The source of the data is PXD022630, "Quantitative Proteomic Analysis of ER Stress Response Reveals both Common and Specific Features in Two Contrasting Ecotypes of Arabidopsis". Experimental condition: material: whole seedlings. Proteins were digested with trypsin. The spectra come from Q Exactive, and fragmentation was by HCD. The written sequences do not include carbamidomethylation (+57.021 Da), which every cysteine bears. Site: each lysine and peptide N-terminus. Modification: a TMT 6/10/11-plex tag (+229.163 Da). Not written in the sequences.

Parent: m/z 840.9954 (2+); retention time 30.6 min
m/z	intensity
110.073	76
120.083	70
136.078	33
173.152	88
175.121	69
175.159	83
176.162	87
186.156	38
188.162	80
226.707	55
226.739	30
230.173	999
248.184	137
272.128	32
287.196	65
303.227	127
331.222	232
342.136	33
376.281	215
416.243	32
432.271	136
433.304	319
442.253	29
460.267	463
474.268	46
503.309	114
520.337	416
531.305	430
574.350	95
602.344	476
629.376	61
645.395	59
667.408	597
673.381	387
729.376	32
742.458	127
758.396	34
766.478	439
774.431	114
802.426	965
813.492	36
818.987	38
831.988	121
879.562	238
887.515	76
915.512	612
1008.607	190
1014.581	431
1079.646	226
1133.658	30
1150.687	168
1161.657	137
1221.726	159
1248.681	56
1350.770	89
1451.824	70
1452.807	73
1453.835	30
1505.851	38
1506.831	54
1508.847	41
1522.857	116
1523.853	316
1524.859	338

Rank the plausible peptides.
- TEAAAEIVFSGK 0.99

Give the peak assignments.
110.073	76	unassigned
120.083	70	imm(F)
136.078	33	unassigned
173.152	88	unassigned
175.121	69	unassigned
175.159	83	unassigned
176.162	87	unassigned
186.156	38	unassigned
188.162	80	unassigned
226.707	55	unassigned
226.739	30	unassigned
230.173	999	tag ion
248.184	137	unassigned
272.128	32	int EAA
287.196	65	unassigned
303.227	127	a1
331.222	232	b1
342.136	33	unassigned
376.281	215	y1
416.243	32	unassigned
432.271	136	a2
433.304	319	y2
442.253	29	b2-H2O
460.267	463	b2
474.268	46	unassigned
503.309	114	a3
520.337	416	y3
531.305	430	b3
574.350	95	a4
602.344	476	b4
629.376	61	unassigned
645.395	59	a5
667.408	597	y4
673.381	387	b5
729.376	32	unassigned
742.458	127	unassigned
758.396	34	unassigned
766.478	439	y5
774.431	114	a6
802.426	965	b6
813.492	36	unassigned
818.987	38	unassigned
831.988	121	prec-H2O++
879.562	238	y6
887.515	76	a7
915.512	612	b7
1008.607	190	y7
1014.581	431	b8
1079.646	226	y8
1133.658	30	y9-NH3
1150.687	168	y9
1161.657	137	b9
1221.726	159	y10
1248.681	56	b10
1350.770	89	y11
1451.824	70	unassigned
1452.807	73	unassigned
1453.835	30	unassigned
1505.851	38	unassigned
1506.831	54	unassigned
1508.847	41	unassigned
1522.857	116	unassigned
1523.853	316	unassigned
1524.859	338	unassigned

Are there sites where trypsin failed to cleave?
No site was missed.

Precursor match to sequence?
Computed m/z 840.9823, giving +15.6 ppm error.